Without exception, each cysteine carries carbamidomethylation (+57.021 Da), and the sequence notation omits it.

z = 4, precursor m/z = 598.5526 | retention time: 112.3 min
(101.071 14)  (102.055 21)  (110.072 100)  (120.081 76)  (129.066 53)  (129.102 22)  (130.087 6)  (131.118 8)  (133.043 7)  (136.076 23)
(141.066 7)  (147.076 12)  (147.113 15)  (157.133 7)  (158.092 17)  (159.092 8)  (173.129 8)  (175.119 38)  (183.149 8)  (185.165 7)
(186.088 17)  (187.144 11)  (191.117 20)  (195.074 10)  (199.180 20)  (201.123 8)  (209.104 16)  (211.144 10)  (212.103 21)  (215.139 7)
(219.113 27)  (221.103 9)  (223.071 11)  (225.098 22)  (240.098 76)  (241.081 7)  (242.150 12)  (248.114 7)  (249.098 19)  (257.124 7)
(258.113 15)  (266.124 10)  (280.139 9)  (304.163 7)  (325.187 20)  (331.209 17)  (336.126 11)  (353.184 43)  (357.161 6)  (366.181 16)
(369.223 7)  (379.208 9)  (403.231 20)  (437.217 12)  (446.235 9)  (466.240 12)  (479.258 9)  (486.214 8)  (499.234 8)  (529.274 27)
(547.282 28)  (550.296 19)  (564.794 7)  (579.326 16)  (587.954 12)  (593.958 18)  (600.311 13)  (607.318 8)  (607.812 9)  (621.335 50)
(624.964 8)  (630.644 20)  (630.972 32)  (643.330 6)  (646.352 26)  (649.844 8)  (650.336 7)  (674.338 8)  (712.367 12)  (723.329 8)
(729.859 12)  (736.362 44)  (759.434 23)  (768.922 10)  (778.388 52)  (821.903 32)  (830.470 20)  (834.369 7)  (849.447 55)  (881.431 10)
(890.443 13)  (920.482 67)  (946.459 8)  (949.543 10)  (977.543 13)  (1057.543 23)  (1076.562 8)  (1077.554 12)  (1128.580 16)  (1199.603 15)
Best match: EQLLQHSPCVAAHALDAFVER [confident, 99%]
Modified residues: only the fixed ones
Monoisotopic mass: 2390.1801 Da
Error: +0.5 ppm
Cleavages seen: 17 of 20
Taxon: Mus musculus
Fragment matches:
  101.07 imm(Q)
  102.06 a1
  110.07 imm(H)
  120.08 imm(F)
  133.04 imm(C(cam))
  158.09 y1-NH3
  175.12 y1
  191.12 AF-CO internal
  209.10 AH internal
  219.11 AF internal
  225.10 HS internal
  240.10 b2-H2O
  241.08 b2-NH3
  242.15 QL internal
  266.12 QH internal
  280.14 AAH internal
  304.16 y2
  353.18 y9^3
  357.16 PCV internal
  379.21 LQH internal
  403.23 y3
  437.22 HALD internal
  466.24 LQHS internal
  499.23 PCVAA internal
  529.27 y9^2
  550.30 y4
  564.79 y10^2
  593.96 y16^3
  600.31 y11^2
  621.34 y5
  649.84 y12^2
  674.34 y18^3
  729.86 y13^2
  736.36 y6
  778.39 y14^2
  821.90 y15^2
  849.45 y7
  881.43 y16-H2O^2
  920.48 y8
  1057.54 y9
  1128.58 y10

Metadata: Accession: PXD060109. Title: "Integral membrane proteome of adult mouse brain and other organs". The sample was sourced from Mus musculus. Recorded for this sample: genotype: wild type; material: spleen; extract: integral membrane fraction (carbonate-extracted); time: adult. Protein cleavage by trypsin.